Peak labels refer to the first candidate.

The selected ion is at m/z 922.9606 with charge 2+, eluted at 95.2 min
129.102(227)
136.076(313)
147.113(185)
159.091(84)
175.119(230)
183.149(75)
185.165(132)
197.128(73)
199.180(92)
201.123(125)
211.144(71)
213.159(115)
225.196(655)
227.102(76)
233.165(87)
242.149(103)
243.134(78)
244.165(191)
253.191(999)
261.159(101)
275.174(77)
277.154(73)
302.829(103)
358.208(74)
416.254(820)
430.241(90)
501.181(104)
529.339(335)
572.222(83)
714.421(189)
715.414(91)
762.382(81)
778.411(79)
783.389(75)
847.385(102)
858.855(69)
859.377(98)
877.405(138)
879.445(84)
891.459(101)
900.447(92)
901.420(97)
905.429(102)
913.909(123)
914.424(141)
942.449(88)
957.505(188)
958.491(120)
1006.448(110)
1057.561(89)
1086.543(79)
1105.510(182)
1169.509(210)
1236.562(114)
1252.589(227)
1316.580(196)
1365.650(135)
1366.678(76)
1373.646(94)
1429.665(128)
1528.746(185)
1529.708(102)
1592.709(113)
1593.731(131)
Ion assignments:
y1-H2O+: 129.102
Imm-Y: 136.076
y1+: 147.113
a2+: 225.196
int LF-CO: 233.165
y2+: 244.165
b2+: 253.191
int LF: 261.159
int LY: 277.154
y3+: 358.208
b3+: 416.254
b4+: 529.339
y6+: 762.382
y7+: 877.405
y8-CH4SO+: 942.449
y8+: 1006.448
y9-CH4SO+: 1105.510
y9+: 1169.509
y10-CH4SO+: 1252.589
y10+: 1316.580
y11+: 1429.665
Possible sequences:
1. [Delta:H(2)C(2)]-ILYLFYEDM[Oxidation]KENPK, probability 0.85
Modified residues: an acetaldehyde adduct on the N-terminus and oxidation on M9
Mass error: +0.0 ppm
Intensity explained: 54%
Protein: Sulfotransferase 1 family member D1 (Sult1d1, Q3UZZ6)
Precursor neutral mass: 1843.907 Da
Residues the ladder does not order: I1-L2, M9-E11

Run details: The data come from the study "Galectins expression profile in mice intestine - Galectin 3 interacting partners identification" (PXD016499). organism=Mus musculus. Sample conditions: strain: C57BL/6; material: jejunum enterocytes. enzyme=trypsin. Fragmentation mode: HCD.